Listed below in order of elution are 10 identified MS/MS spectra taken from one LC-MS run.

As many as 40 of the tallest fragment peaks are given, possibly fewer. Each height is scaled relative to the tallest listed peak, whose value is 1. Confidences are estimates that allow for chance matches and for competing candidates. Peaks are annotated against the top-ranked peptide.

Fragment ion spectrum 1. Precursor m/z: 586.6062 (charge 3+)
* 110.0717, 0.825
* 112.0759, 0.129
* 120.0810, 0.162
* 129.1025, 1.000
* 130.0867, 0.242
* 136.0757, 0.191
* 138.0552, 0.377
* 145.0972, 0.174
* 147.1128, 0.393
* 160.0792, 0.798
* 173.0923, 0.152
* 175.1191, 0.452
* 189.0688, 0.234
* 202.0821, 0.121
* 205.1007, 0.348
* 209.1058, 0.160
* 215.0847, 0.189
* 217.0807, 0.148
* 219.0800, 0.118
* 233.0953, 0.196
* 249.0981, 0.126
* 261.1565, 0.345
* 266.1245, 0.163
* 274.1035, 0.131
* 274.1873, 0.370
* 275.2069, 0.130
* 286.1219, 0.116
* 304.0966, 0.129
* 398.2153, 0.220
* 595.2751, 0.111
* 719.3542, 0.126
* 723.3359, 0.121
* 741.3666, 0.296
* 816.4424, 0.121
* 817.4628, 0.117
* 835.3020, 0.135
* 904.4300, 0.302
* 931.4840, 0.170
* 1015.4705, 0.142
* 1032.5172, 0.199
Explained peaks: 147.11 (y1 +K), 261.16 (y2 +N), 398.22 (y3 +H), 741.37 (y8), 904.43 (y9 +Y), 189.07 (b2 +MG), 304.10 (b3 +D), 129.10 (y1-H2O), 130.09 (y1-NH3), 1015.47 (y10-NH3), 719.35 (y14-NH3^2), 202.08 (int GGS), 274.10 (int GDT), 110.07 (imm(H)), 136.08 (imm(Y))
Rank 1: MGDTLAHQYGGSAAHNK (prob. 90%)

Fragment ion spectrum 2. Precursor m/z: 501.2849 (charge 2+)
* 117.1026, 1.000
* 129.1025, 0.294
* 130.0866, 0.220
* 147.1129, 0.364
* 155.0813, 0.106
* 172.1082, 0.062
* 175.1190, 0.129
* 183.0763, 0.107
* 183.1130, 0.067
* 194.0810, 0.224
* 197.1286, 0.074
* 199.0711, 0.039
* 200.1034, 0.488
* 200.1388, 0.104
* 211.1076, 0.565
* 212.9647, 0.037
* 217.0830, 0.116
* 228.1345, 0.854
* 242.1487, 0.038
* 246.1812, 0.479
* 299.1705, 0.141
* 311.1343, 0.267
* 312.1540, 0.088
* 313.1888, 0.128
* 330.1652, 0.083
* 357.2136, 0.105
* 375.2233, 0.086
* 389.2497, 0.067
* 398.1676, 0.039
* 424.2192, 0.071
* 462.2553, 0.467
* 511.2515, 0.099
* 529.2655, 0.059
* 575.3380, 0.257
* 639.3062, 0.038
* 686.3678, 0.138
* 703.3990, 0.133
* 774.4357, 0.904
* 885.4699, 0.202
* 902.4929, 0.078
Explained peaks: 147.11 (y1 +K), 246.18 (y2 +V), 375.22 (y3 +E), 462.26 (y4 +S), 575.34 (y5 +I), 703.40 (y6 +Q), 774.44 (y7 +A), 902.49 (y8 +Q), 228.13 (b2 +VQ), 299.17 (b3 +A), 129.10 (y1-H2O), 130.09 (y1-NH3), 357.21 (y3-H2O), 686.37 (y6-NH3), 885.47 (y8-NH3), 211.11 (b2-NH3), 200.14 (a2), 172.11 (int QA-CO), 199.07 (int SE-H2O), 200.10 (int QA), 217.08 (int SE), 242.15 (int QI), 312.15 (int ISE-H2O), 313.19 (int AQI), 330.17 (int ISE)
Rank 1: VQAQISEVK (prob. 99%)

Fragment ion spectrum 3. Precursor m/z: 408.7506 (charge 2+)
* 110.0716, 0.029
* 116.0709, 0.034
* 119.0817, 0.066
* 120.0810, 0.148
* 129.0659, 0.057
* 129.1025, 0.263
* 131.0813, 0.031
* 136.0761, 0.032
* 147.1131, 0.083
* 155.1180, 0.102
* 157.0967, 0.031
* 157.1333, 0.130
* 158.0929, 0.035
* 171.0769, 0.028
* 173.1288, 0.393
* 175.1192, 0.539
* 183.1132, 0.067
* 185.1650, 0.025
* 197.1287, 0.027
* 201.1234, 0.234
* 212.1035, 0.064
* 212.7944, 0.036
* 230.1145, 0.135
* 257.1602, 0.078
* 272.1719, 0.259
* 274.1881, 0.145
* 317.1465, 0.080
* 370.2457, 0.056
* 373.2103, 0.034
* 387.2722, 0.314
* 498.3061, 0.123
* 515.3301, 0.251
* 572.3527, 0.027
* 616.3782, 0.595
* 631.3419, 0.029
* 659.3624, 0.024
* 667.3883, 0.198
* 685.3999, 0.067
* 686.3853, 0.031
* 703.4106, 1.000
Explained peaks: 175.12 (y1 +R), 387.27 (y3 +VI), 515.33 (y4 +Q), 616.38 (y5 +T), 703.41 (y6 +S), 201.12 (b2 +LS), 158.09 (y1-NH3), 370.25 (y3-NH3), 498.31 (y4-NH3), 685.40 (y6-H2O), 686.39 (y6-NH3), 183.11 (b2-H2O), 173.13 (a2), 212.10 (int TQ-H2O), 230.11 (int TQ), 317.15 (int STQ)
Rank 1: LSTQVIR (prob. 90%); alternatively LSTQIVR (prob. 5%)
The order of two neighbouring residues is in doubt.

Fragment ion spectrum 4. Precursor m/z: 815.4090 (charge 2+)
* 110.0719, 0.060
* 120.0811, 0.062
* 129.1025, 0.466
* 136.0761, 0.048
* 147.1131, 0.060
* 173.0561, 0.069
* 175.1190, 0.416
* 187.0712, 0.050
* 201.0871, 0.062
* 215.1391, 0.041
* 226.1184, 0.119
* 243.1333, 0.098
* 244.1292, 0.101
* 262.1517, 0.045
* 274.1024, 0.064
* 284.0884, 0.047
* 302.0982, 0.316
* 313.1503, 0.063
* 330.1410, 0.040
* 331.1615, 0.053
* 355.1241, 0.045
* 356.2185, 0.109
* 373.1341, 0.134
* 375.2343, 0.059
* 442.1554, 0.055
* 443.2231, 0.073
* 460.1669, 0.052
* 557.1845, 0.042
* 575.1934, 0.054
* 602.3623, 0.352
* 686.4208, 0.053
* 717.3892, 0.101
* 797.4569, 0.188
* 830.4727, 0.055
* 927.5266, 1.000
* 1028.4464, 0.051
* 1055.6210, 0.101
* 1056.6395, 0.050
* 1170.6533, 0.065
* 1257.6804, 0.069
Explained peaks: 175.12 (y1 +R), 262.15 (y2 +S), 375.23 (y3 +L), 602.36 (y6 +GAV), 717.39 (y7 +D), 830.47 (y8 +I), 927.53 (y9 +P), 1055.62 (y10 +K), 1170.65 (y11 +D), 1257.68 (y12 +S), 173.06 (b2 +DG), 302.10 (b3 +E), 373.13 (b4 +A), 460.17 (b5 +S), 575.19 (b6 +D), 1028.45 (b10), 284.09 (b3-H2O), 355.12 (b4-H2O), 442.16 (b5-H2O), 557.18 (b6-H2O), 274.10 (a3), 187.07 (int GE), 201.09 (int EA), 244.13 (int DK), 313.15 (int SDK-H2O), 331.16 (int SDK)
Rank 1: DGEASDKPIDGAVLSR (prob. 99%)

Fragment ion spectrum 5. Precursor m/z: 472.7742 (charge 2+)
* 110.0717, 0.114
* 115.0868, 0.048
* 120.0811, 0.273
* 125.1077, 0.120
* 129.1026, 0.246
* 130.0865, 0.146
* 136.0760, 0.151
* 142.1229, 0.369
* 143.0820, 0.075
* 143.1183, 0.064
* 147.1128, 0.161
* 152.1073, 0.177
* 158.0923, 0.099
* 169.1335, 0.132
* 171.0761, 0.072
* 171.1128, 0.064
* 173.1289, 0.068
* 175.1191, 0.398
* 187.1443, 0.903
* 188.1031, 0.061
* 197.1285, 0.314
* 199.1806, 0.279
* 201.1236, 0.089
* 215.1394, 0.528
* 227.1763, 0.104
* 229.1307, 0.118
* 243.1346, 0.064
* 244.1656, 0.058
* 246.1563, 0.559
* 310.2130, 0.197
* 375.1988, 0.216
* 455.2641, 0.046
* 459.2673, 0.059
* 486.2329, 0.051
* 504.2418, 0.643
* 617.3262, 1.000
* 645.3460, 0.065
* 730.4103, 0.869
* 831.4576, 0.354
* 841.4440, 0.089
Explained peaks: 175.12 (y1 +R), 246.16 (y2 +A), 375.20 (y3 +E), 504.24 (y4 +E), 617.33 (y5 +I), 730.41 (y6 +I), 831.46 (y7 +T), 215.14 (b2 +LT), 158.09 (y1-NH3), 229.13 (y2-NH3), 486.23 (y4-H2O), 197.13 (b2-H2O), 310.21 (b3-H2O), 187.14 (a2), 199.18 (int II-CO), 227.18 (int II), 243.13 (int IE)
Rank 1: LTIIEEAR (prob. 99%)

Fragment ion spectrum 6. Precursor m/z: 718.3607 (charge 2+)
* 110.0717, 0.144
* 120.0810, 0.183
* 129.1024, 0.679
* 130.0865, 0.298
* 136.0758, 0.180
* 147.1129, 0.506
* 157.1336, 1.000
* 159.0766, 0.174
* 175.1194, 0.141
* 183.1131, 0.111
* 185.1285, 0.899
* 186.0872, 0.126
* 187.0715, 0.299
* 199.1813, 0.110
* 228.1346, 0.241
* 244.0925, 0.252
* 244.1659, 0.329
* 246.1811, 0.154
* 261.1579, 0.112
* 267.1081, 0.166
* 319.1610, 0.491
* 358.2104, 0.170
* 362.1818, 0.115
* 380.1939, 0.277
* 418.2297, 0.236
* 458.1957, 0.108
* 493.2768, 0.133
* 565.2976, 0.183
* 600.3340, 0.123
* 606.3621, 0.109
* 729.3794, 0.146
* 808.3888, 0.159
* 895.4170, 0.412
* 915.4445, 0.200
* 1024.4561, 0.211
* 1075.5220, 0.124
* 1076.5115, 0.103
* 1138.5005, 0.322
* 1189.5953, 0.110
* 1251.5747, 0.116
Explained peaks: 147.11 (y1 +K), 319.16 (y3 +GD), 418.23 (y4 +V), 565.30 (y5 +F), 808.39 (y7 +NE), 895.42 (y8 +S), 1024.46 (y9 +E), 1138.50 (y10 +N), 1251.57 (y11 +L), 185.13 (b2 +AL), 129.10 (y1-H2O), 130.09 (y1-NH3), 157.13 (a2), 228.13 (int LN), 244.09 (int NE), 120.08 (imm(F))
Rank 1: ALLNESNEFVGDK (prob. 90%)

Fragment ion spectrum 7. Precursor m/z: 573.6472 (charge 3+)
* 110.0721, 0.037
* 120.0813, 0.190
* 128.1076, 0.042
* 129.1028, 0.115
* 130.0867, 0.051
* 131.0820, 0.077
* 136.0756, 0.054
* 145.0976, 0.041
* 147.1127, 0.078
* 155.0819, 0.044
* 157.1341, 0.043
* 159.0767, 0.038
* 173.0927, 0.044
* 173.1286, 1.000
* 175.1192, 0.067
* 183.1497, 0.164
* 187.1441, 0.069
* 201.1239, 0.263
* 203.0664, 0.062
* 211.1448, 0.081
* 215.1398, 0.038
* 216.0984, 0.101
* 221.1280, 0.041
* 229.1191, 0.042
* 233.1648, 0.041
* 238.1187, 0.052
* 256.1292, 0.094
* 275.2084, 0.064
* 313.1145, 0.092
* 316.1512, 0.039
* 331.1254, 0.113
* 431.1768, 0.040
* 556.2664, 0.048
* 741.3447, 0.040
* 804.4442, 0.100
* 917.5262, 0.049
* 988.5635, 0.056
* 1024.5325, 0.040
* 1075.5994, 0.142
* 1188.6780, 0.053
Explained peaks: 147.11 (y1 +K), 275.21 (y2 +K), 804.44 (y7), 917.53 (y8 +L), 988.56 (y9 +A), 1075.60 (y10 +S), 1188.68 (y11 +I), 201.12 (b2 +SL), 316.15 (b3 +D), 129.10 (y1-H2O), 130.09 (y1-NH3), 173.13 (a2), 131.08 (int SA-CO), 159.08 (int SA), 203.07 (int DS), 216.10 (int SQ), 229.12 (int LD), 313.11 (int DSQ-H2O), 331.13 (int DSQ), 431.18 (int LSDD)
Rank 1: SLDSQISALSDDIVKK (prob. 90%)

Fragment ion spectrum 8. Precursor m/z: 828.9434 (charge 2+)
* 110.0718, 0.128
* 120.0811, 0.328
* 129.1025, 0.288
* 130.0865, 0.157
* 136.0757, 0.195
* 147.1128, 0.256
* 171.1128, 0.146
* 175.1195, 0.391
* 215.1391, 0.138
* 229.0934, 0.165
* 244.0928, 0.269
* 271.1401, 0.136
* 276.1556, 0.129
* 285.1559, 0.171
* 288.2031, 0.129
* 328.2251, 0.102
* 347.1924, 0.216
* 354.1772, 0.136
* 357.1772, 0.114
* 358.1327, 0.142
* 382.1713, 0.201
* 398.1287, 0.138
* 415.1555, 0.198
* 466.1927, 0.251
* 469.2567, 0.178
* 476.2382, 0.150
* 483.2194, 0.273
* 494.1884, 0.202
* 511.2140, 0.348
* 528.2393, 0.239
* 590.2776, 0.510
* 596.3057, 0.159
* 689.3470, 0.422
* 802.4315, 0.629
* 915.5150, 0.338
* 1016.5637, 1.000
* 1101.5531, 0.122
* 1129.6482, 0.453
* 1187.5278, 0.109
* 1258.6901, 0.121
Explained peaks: 147.11 (y1 +K), 276.16 (y2 +E), 347.19 (y3 +A), 476.24 (y4 +E), 590.28 (y5 +N), 689.35 (y6 +V), 802.43 (y7 +L), 915.52 (y8 +I), 1016.56 (y9 +T), 1129.65 (y10 +I), 1258.69 (y11 +E), 171.11 (b2 +IG), 285.16 (b3 +N), 528.24 (b5 +NE), 129.10 (y1-H2O), 130.09 (y1-NH3), 382.17 (b4-NH3), 511.21 (b5-NH3), 215.14 (int IT), 229.09 (int NN), 244.09 (int NE), 328.23 (int ITI), 357.18 (int NEI), 415.16 (int GNNE)
Rank 1: IGNNEITILVNEAEK (prob. 99%)

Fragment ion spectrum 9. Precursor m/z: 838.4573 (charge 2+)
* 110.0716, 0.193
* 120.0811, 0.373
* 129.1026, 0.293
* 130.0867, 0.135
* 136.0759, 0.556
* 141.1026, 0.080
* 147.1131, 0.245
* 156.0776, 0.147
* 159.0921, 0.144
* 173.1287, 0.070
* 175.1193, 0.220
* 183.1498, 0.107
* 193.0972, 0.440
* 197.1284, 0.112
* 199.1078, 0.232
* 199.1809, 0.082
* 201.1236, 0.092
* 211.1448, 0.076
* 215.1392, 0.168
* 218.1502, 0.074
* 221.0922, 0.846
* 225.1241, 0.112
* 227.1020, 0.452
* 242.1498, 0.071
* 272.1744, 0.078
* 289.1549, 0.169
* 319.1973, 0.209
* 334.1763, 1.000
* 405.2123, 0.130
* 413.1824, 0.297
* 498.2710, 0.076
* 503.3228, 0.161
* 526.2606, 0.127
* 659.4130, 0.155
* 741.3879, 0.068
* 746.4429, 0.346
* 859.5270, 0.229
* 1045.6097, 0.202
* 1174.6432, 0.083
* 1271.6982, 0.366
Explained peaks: 147.11 (y1 +K), 218.15 (y2 +A), 319.20 (y3 +T), 503.32 (y5 +AI), 659.41 (y7 +GV), 746.44 (y8 +S), 859.53 (y9 +I), 1045.61 (y10 +W), 1174.64 (y11 +E), 1271.70 (y12 +P), 221.09 (b2 +GY), 334.18 (b3 +L), 405.21 (b4 +A), 129.10 (y1-H2O), 130.09 (y1-NH3), 201.12 (y2-NH3), 193.10 (a2), 197.13 (int IT-H2O), 199.11 (int PE-CO), 215.14 (int IT), 227.10 (int PE), 413.18 (int PEW), 136.08 (imm(Y)), 159.09 (imm(W))
Rank 1: GYLAPEWISGVAITAK (prob. 99%)

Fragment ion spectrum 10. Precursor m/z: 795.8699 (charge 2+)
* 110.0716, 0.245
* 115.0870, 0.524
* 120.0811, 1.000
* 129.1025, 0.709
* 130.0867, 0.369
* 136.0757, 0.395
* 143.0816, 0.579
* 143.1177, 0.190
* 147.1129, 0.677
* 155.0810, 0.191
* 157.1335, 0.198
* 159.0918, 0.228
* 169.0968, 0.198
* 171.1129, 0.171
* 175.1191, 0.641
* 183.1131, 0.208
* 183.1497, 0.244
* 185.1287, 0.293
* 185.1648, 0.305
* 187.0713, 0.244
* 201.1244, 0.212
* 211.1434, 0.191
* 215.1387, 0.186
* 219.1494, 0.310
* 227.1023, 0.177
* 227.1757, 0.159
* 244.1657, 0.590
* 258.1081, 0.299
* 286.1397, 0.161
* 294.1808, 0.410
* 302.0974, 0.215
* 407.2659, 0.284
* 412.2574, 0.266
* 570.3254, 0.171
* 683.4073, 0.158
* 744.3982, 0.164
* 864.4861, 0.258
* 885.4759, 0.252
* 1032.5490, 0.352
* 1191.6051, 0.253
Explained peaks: 147.11 (y1 +K), 294.18 (y2 +F), 407.27 (y3 +L), 570.33 (y4 +Y), 683.41 (y5 +L), 885.48 (y7 +SD), 1032.55 (y8 +F), 143.08 (b2 +AA), 258.11 (b3 +D), 129.10 (y1-H2O), 130.09 (y1-NH3), 115.09 (a2), 187.07 (int AD), 302.10 (int ADD), 120.08 (imm(F)), 136.08 (imm(Y))
Rank 1: AADDGEFSDLYLFK (prob. 99%)

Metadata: The digesting enzyme was trypsin. Spectrometer: Q Exactive.